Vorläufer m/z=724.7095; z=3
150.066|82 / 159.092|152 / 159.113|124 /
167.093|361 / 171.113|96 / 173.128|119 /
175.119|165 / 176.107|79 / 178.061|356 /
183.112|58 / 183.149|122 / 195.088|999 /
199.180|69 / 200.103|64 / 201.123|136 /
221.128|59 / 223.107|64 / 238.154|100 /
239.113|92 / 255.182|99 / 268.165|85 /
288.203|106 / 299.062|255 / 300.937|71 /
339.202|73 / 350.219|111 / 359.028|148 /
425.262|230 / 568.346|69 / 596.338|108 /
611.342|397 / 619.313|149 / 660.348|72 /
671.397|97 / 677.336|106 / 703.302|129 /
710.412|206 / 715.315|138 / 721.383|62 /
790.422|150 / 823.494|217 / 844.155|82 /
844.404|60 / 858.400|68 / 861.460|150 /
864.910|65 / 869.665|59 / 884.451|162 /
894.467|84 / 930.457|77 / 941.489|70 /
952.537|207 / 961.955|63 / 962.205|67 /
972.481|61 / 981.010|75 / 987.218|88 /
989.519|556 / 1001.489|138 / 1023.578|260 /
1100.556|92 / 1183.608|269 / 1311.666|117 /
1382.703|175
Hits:
1. GHPLGASGIAQC(cam)AELVWHLR: 99%
Theoretical neutral mass: 2171.1058 Da
Matched intensity: 58%
Bonds covered: 14 of 19
Fragment annotation: y1 (175.119), y2 (288.203), y3 (425.262), y4 (611.342), y5 (710.412), y6 (823.494), y7 (952.537), y8 (1023.578), y9 (1183.608), y10 (1311.666), y11 (1382.703), y16++ (884.451), b2 (195.088), b8 (677.336), b9 (790.422), b10 (861.460), b11 (989.519), y18-NH3++ (981.010), b11-NH3 (972.481), a2 (167.093), internal-LG (171.113), internal-AQ (200.103), internal-PLG (268.165), internal-PLGA (339.202), W immonium (159.092)

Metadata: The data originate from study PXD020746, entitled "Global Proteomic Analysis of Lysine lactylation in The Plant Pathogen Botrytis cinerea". Experimental condition: organism: Botrytis cinerea; strain: B05.10; material: mycelium; genotype: wild type; medium: YEPD; extract: anti-lactyllysine enriched tryptic peptides. The protease used was trypsin. Instrument and fragmentation method: Q Exactive HF, HCD.